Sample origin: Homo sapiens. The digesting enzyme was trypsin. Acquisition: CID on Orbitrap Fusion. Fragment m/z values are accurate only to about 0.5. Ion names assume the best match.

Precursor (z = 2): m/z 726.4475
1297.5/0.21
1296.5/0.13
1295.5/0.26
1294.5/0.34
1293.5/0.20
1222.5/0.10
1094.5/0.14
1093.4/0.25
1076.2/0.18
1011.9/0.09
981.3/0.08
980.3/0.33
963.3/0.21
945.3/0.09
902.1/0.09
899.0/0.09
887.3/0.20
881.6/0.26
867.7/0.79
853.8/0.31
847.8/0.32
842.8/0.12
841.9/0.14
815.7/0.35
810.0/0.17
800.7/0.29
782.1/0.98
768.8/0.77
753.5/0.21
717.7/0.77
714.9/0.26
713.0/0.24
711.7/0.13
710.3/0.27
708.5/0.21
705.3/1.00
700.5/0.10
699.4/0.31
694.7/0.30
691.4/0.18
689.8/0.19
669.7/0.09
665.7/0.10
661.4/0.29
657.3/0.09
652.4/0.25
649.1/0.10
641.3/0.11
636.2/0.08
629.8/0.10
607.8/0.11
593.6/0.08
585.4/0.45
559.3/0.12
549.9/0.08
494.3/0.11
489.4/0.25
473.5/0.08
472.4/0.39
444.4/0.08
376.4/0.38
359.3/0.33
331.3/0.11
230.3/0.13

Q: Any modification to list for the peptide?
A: Yes, record a TMT 6/10/11-plex tag on the N-terminus and a TMT 6/10/11-plex tag on K8.

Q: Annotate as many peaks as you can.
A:
331.3,a1+
359.3,b1+
376.4,y1+
444.4,a2+
472.4,b2+
473.5,b2+ 13C
489.4,y2+
585.4,b3+
652.4,y3+
699.4,b4+
700.5,b4+ 13C
717.7,precursor-H2O++
753.5,y4+
800.7,b5+
867.7,y5+
980.3,y6+
981.3,y6+ 13C

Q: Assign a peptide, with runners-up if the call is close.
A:
1) [+229.1629]-ELINTYLK[+229.1629]: almost certain

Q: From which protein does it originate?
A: Glycylpeptide N-tetradecanoyltransferase 2 (NMT2, O60551), residues 353 to 360.

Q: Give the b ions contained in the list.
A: b1, b2, b3, b4 and b5.

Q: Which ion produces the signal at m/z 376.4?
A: m/z 376.4 represents y1+, namely the last residue (K), charge 1+.

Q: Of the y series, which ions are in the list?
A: y1, y2, y3, y4, y5 and y6.